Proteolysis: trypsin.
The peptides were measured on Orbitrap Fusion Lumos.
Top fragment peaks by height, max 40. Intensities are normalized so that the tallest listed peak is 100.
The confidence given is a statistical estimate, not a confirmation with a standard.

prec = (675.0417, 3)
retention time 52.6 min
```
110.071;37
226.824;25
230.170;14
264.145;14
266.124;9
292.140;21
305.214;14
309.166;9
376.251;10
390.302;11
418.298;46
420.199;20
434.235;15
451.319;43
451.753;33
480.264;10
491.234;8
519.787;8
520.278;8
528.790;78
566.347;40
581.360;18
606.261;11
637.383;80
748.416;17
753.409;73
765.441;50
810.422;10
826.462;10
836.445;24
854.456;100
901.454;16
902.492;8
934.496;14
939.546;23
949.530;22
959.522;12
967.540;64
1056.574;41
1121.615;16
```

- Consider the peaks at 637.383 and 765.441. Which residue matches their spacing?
  The gap amounts to 128.058; the matching residue is glutamine (Q) at residue mass 128.059.

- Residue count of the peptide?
  13 residues.

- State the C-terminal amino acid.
  That is lysine (K).

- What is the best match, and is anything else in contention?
  [TMTpro]-IYGDTIPGHQADK[TMTpro]
Confidence: 0.99

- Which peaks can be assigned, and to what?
  b5+ 854.46, y3+ 637.38, y7++ 528.79, b4+ 753.41, b6+ 967.54, y4+ 765.44, b1+ 418.30, y1+ 451.32, y7+ 1056.57, y2+ 566.35, imm. H 110.07, y5++ 451.75, b5-H2O+ 836.45, a6+ 939.55, b6-H2O+ 949.53, internal PGH 292.14, internal PGHQ 420.20, b2+ 581.36, y4-NH3+ 748.42, b8+ 1121.62, whole tag 305.21, y6+ 959.52, a1+ 390.30, internal PGHQAD 606.26, y6++ 480.26, a5+ 826.46, internal HQ 266.12, y5+ 902.49, internal PGHQA 491.23, y7-H2O++ 519.79, y7-NH3++ 520.28

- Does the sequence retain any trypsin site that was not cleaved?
  None were missed.

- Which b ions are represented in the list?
  b1, b2, b4, b5, b6 and b8.

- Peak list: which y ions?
  y1, y2, y3, y4, y5, y6 and y7.

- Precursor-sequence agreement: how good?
  The m/z should be 675.0417 in theory, so the error is +0.1 ppm.